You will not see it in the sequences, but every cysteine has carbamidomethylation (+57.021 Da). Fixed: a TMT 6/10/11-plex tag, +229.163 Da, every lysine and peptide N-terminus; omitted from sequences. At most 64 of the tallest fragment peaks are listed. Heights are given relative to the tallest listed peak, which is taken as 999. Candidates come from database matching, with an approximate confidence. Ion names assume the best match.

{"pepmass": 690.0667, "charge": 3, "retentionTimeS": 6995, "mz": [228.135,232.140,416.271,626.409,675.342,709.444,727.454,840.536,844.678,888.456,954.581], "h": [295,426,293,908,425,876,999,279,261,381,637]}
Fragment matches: y2 at 232.140 | y6 at 675.342 | y8 at 888.456 | b2 at 416.271 | b4 at 626.409 | b5 at 727.454 | b6 at 840.536 | b7 at 954.581 | b5-H2O at 709.444 | internal IN at 228.135
Possible peptides:
#1 VSPITINLINVLSENGR 0.99
Modifications: only the fixed ones; Error: -5.2 ppm; Protein match: ATP synthase peripheral stalk subunit OSCP, mitochondrial (atp5po, Q6DRD1); Location: 98-114; Stretches of unproven order: V1-S2, P3-I4, N10-V11, L12-N15, G16-R17

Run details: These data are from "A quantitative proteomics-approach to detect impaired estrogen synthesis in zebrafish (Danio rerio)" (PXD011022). Species of origin: Danio rerio. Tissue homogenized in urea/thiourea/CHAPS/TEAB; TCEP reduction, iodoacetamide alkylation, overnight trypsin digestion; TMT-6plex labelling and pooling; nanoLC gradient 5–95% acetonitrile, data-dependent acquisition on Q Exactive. Recorded for this sample: material: testis; time: 21 days exposure. Proteolytic enzyme: trypsin. Acquired on Q Exactive.